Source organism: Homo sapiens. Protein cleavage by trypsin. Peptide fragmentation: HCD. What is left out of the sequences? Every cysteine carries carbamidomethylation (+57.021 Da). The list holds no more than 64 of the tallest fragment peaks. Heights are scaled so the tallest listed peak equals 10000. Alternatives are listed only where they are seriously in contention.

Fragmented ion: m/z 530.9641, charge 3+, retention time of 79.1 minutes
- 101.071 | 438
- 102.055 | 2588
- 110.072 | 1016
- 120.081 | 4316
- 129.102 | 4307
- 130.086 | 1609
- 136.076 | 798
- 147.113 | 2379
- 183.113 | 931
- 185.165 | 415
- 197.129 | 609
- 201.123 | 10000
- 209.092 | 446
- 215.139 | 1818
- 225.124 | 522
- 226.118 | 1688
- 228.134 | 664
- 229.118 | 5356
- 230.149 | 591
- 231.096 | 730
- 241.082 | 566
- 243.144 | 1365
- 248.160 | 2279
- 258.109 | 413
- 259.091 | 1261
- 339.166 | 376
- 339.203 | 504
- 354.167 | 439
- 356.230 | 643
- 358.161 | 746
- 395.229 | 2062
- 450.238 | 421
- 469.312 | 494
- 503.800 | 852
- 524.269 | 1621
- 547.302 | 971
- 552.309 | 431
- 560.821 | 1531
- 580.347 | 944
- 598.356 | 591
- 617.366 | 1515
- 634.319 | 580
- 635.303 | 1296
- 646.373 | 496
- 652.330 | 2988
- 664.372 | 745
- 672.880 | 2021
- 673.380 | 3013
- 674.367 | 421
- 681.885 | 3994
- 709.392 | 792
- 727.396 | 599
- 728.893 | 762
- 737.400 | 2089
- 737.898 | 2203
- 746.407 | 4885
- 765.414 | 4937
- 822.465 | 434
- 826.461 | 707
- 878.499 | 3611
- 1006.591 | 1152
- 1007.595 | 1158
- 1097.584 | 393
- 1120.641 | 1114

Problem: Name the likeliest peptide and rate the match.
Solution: VEELNKLIQEFTK, 99%

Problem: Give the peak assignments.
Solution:
| m/z | ion |
|---|---|
| 201.123 | a2+ |
| 229.118 | b2+ |
| 765.414 | y6+ |
| 746.407 | y12++ |
| 120.081 | imm(F) |
| 129.102 | y1-H2O+ |
| 681.885 | y11++ |
| 878.499 | y7+ |
| 673.380 | y11-H2O++ 13C |
| 652.330 | y5+ |
| 102.055 | imm(E) |
| 147.113 | y1+ |
| 248.160 | y2+ |
| 737.898 | y12-NH3++ |
| 737.400 | y12-H2O++ |
| 395.229 | y3+ |
| 672.880 | y11-H2O++ |
| 524.269 | y4+ |
| 130.086 | y1-NH3+ |
| 560.821 | y9++ |
| 617.366 | y10++ |
| 243.144 | int NK |
| 635.303 | y5-NH3+ |
| 259.091 | int EE |
| 1007.595 | y8+ 13C |
| 1006.591 | y8+ |
| 1120.641 | y9+ |
| 503.800 | y8++ |
| 358.161 | b3+ |
| 231.096 | int EE-CO |
| 826.461 | b7+ |
| 228.134 | int LN |
| 356.230 | int LNK |
| 230.149 | y2-H2O+ |
| 634.319 | y5-H2O+ |
| 241.082 | int EE-H2O |
| 469.312 | int LNKL |
| 101.071 | imm(Q) |
| 552.309 | y9-NH3++ |
| 258.109 | int QE |

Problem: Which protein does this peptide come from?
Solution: Nucleotidyltransferase MB21D2 (MB21D2, Q8IYB1), residues 33 to 45.

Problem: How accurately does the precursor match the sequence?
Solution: That is an error of +2.5 ppm, since the calculated m/z is 530.9628.